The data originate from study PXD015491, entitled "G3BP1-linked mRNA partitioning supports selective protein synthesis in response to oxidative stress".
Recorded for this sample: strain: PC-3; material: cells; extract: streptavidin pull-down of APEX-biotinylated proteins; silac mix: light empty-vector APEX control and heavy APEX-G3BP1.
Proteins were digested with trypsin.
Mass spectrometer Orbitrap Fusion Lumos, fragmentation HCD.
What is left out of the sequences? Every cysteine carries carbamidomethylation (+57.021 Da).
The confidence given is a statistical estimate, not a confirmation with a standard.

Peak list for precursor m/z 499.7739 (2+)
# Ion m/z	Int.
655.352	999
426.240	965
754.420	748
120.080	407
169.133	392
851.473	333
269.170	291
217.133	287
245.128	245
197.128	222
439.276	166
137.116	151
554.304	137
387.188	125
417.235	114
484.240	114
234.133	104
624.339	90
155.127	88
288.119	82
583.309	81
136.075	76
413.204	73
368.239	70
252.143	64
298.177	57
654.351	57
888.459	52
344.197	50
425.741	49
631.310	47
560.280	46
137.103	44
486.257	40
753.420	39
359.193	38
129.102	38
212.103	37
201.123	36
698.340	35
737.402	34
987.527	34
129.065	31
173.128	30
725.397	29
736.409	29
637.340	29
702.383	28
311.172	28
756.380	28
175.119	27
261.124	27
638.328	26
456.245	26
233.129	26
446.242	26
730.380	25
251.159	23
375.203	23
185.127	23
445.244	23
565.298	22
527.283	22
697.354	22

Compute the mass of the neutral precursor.
A neutral mass of 997.533 Da follows from (m/z − 1.00728) × 2.

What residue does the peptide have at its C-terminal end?
That is lysine (K).

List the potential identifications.
FPVTDAVNK(+8.01) - 99%

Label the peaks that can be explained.
120.08 -> imm F, 137.12 -> y1-H2O, 155.13 -> y1, 169.13 -> internal-PV-CO, 173.13 -> internal-VT-CO, 197.13 -> internal-PV, 201.12 -> internal-VT, 217.13 -> a2, 245.13 -> b2, 251.16 -> y2-H2O, 252.14 -> y2-NH3, 269.17 -> y2, 288.12 -> internal-TDA, 298.18 -> internal-PVT, 344.20 -> b3, 368.24 -> y3, 387.19 -> internal-VTDA, 413.20 -> internal-PVTD, 417.24 -> y8-H2O^2, 426.24 -> y8^2, 439.28 -> y4, 445.24 -> b4, 484.24 -> internal-PVTDA, 554.30 -> y5, 583.31 -> internal-PVTDAV, 631.31 -> b6, 637.34 -> y6-H2O, 638.33 -> y6-NH3, 655.35 -> y6, 702.38 -> a7, 730.38 -> b7, 736.41 -> y7-H2O, 754.42 -> y7, 851.47 -> y8

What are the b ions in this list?
b2, b3, b4, b6 and b7.

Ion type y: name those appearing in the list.
y1, y2, y3, y4, y5, y6, y7 and y8.

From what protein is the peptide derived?
Plectin (PLEC, Q15149), residues 4467 to 4475.